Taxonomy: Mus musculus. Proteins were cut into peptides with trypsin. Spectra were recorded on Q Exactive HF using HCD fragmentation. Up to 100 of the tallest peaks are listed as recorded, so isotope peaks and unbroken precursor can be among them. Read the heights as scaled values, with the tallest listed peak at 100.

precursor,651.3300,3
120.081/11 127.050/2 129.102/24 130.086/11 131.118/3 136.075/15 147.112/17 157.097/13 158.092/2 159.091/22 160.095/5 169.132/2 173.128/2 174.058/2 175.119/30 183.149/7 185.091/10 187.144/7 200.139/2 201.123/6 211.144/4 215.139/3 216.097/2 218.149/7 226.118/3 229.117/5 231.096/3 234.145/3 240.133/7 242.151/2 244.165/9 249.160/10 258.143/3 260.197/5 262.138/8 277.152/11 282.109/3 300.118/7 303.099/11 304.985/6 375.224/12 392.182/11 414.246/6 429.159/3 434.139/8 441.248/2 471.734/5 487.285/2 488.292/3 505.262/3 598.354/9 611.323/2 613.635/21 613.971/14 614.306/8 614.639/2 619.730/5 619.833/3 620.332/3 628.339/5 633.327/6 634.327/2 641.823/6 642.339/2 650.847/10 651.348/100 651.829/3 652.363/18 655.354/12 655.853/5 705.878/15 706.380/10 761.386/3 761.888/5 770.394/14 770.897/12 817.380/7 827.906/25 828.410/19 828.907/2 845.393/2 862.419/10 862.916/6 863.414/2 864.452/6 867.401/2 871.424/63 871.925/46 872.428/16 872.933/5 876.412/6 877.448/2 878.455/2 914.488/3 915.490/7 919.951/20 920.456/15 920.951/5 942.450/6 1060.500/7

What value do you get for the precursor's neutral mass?
With 1.00728 as the proton mass, (m/z − 1.00728) × 3 = 1950.968 Da.

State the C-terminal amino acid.
The residue is arginine (R).

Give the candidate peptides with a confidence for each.
IPSDETAQQTPRPNLER
Probability: 99%

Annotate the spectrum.
y1 175.119
y5 628.339
y7^2 441.248
y10^2 619.833
y11^2 655.354
y12^2 705.878
y13^2 770.394
y14^2 827.906
y15^2 871.424
y16^2 919.951
y16^3 613.635
b2 211.144
y1-NH3 158.092
y5-NH3 611.323
y13-H2O^2 761.386
y13-NH3^2 761.888
y15-H2O^2 862.419
a2 183.149
int(PSD-H2O) 282.109
int(PSD) 300.118
int(PSDE) 429.159
y16^3 M+1 613.971
y16^3 M+2 614.306
y16^3 M+3 614.639
y10^2 M+1 620.332
y11^2 M+1 655.853
y12^2 M+1 706.380
y13^2 M+1 770.897
y14^2 M+1 828.410
y14^2 M+2 828.907
y15-H2O^2 M+1 862.916
y15-H2O^2 M+2 863.414
y15^2 M+1 871.925
y15^2 M+2 872.428
y15^2 M+3 872.933
y16^2 M+1 920.456
y16^2 M+2 920.951